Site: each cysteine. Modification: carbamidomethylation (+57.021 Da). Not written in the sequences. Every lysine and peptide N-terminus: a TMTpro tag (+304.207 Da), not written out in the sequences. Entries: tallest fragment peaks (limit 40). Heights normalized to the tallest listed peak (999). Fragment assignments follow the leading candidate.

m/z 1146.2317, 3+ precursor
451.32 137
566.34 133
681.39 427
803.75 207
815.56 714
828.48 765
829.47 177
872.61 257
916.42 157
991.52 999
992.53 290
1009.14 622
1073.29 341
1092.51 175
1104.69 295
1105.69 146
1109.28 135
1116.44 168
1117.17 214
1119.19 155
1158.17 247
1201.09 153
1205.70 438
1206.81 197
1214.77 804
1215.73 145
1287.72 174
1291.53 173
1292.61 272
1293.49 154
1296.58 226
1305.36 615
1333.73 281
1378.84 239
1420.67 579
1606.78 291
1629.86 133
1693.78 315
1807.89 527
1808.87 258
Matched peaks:
451.32 y1 +K
566.34 y2 +D
681.39 y3 +D
828.48 y4 +F
1104.69 y6 +LY
1205.70 y7 +T
1333.73 y8 +Q
1629.86 y11 +PAQ
815.56 y11++
872.61 y12++ +N
916.42 y13++ +S
1009.14 y14++ +W
1073.29 y15++ +Q
1092.51 b7
1292.61 b9 +SL
1420.67 b10 +Q
1606.78 b11 +W
1693.78 b12 +S
1807.89 b13 +N
1116.44 b17++
1305.36 b20++ +TLY
1378.84 b21++ +F
1158.17 b18-H2O++
991.52 y5 or b6
1214.77 b19-H2O++ or y18-H2O++
829.47 y4 isotope
1105.69 y6 isotope
1206.81 y7 isotope
1293.49 b9 isotope
1808.87 b13 isotope
Matches: {"VDQNDN(deam)TSLQWSNPAQQTLYFDDK": 0.45, "VDQN(deam)DNTSLQWSNPAQQTLYFDDK": 0.40, "VDQ(deam)NDNTSLQWSNPAQQTLYFDDK": 0.05}
Too few site-determining ions to place the modification firmly.
Source protein: Cell adhesion molecule 2 (CADM2, Q8N3J6)
Protein positions: 46-69

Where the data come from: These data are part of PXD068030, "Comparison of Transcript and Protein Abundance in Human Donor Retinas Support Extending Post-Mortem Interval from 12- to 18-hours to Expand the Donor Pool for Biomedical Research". The sample material stems from Homo sapiens. The sample was digested using trypsin. Mass spectrometer: Orbitrap Eclipse. Fragmentation method: CID. Fragment masses are of low resolution, good to about 0.5 m/z.